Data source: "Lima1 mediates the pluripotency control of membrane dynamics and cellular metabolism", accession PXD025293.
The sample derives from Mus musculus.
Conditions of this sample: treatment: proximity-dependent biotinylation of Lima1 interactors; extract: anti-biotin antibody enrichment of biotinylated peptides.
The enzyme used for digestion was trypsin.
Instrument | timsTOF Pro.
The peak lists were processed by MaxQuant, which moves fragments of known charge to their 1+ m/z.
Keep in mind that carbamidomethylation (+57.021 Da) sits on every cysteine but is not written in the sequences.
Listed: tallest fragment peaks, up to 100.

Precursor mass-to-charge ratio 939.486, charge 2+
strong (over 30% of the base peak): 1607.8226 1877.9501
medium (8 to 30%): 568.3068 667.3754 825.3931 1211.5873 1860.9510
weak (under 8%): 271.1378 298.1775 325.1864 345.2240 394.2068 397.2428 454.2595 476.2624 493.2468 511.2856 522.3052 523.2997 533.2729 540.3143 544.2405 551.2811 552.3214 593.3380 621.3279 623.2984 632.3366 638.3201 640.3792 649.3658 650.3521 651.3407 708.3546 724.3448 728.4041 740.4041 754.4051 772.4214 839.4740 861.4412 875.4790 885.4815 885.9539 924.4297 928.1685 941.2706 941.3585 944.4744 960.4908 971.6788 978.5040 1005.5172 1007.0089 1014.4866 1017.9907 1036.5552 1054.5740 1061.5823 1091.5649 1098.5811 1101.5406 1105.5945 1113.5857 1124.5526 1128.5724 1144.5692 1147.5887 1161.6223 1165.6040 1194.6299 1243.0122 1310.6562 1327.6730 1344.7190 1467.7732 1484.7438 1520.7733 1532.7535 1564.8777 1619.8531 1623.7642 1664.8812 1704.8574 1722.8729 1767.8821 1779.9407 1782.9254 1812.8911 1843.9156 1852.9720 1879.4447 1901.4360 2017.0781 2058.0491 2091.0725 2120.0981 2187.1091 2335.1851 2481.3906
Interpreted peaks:
345.2240,y3
476.2624,y4
623.2984,y5
724.3448,y6
825.3931,y7
1124.5526,y9
1211.5873,y10
1310.6562,y11
1607.8226,y14
861.4412,y15++
271.1378,b3
568.3068,b6
667.3754,b7
754.4051,b8
1147.5887,y10-CH4SO
551.2811,b6-NH3
649.3658,b7-H2O
650.3521,b7-NH3
540.3143,a6
1877.9501,precursor
298.1775,internal-PSL
397.2428,internal-PSLV
Suggested sequence: GVNPSLVSWLTTM(ox)MGLR
Conf.: 90%
Competing matches: GVNPSLVSWLTTMM(ox)GLR 5%
The site of the modification is ambiguous.
Modifications: oxidation on M13
Calculated monoisotopic mass: 1876.9539 Da
Explained intensity: 54%
Source protein: Large proline-rich protein BAG6 (Bag6, Q9Z1R2)
Location: 927-943
Protein's organism: Mus musculus
Precursor neutral mass: 1876.957 Da
Residues whose order the peaks leave open: G1-V2, P4-L6, W9-L10, G15-R17